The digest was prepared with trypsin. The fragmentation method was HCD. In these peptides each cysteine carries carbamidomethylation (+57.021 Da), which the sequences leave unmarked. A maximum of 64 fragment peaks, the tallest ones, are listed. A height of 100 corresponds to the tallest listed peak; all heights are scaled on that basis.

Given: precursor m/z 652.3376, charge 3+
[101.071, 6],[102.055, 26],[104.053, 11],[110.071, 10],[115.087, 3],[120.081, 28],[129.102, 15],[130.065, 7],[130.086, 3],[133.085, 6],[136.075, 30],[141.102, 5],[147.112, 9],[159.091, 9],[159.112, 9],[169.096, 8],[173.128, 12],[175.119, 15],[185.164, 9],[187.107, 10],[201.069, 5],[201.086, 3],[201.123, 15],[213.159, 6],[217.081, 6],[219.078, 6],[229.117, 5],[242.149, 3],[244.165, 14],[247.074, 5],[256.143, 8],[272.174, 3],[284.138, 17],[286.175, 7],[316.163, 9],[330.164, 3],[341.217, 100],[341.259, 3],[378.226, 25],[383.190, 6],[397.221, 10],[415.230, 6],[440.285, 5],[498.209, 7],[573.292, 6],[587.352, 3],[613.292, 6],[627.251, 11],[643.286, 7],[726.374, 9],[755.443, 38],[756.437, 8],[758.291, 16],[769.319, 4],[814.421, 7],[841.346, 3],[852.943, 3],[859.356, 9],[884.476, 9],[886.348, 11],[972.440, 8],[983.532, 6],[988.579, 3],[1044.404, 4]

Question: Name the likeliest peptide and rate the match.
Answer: MDPWLSELVEPAFVPPK (prob. 0.99)

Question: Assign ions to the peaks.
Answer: 147.112 -> y1 | 244.165 -> y2 | 341.217 -> y3 | 440.285 -> y4 | 587.352 -> y5 | 755.443 -> y7 | 378.226 -> y7^2 | 884.476 -> y8 | 247.074 -> b2 | 643.286 -> b5 | 859.356 -> b7 | 972.440 -> b8 | 129.102 -> y1-H2O | 130.086 -> y1-NH3 | 841.346 -> b7-H2O | 219.078 -> a2 | 141.102 -> PA-CO internal | 169.096 -> PA internal | 173.128 -> LS-CO internal | 185.164 -> LV-CO internal | 201.123 -> LS internal | 213.159 -> LV internal | 217.081 -> SE internal | 229.117 -> VE internal | 256.143 -> PW-CO internal | 284.138 -> PW internal | 316.163 -> PAF internal | 330.164 -> LSE internal | 397.221 -> PWL internal | 415.230 -> PAFV internal | 613.292 -> PWLSE internal | 726.374 -> PWLSEL internal | 102.055 -> imm. E | 104.053 -> imm. M | 120.081 -> imm. F | 159.091 -> imm. W